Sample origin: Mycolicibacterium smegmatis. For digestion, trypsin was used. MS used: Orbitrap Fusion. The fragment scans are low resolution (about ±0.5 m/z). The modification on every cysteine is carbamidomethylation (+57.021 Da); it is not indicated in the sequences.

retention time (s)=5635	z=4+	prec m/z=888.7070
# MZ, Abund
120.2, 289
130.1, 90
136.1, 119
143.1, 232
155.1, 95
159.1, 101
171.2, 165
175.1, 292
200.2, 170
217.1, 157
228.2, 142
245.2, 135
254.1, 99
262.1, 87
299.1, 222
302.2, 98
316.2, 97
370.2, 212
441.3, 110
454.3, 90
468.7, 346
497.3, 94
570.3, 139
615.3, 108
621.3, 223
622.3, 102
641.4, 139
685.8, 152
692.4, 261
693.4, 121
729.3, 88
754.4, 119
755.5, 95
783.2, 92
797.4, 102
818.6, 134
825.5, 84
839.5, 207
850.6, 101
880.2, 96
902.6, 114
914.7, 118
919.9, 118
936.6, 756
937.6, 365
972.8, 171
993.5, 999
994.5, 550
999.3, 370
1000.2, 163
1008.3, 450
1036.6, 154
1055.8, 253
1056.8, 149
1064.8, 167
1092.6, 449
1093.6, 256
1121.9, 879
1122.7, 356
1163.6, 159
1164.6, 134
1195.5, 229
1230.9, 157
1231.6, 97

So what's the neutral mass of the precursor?
M = (m/z − 1.00728) × 4 = 3550.799 Da.

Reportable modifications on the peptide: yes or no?
No.

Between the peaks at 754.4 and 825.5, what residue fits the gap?
The step is 71.1; alanine (A) has residue mass 71.0 and matches it.

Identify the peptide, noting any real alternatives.
#1 AVQAAEAIAPTRPHAGVESASLNFAVGPFASMLDR (0.99)

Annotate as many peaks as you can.
175.1 (y_1), 621.3 (y_5), 692.4 (y_6), 839.5 (y_7), 936.6 (y_8), 468.7 (y_8 2+), 993.5 (y_9), 497.3 (y_9 2+), 1092.6 (y_10), 1163.6 (y_11), 171.2 (b_2), 299.1 (b_3), 370.2 (b_4), 441.3 (b_5), 570.3 (b_6), 641.4 (b_7), 754.4 (b_8), 825.5 (b_9), 1008.3 (b_21 2+), 1064.8 (b_22 2+), 1121.9 (b_23 2+), 1195.5 (b_24 2+), 1230.9 (b_25 2+), 999.3 (b_21-H2O 2+), 143.1 (a_2), 797.4 (b_24 3+ or a_9), 1055.8 (b_22-H2O 2+ or y_31-H2O 3+), 120.2 (F immonium), 622.3 (y_5 isotope), 693.4 (y_6 isotope), 937.6 (y_8 isotope), 994.5 (y_9 isotope), 1093.6 (y_10 isotope), 1164.6 (y_11 isotope)

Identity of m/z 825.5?
The m/z 825.5 peak is b_9, meaning the first 9 residues (AVQAAEAIA), charge 1+.

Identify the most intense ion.
Peak at m/z 993.5, assigned y_9: the last 9 residues (GPFASMLDR), charge 1+.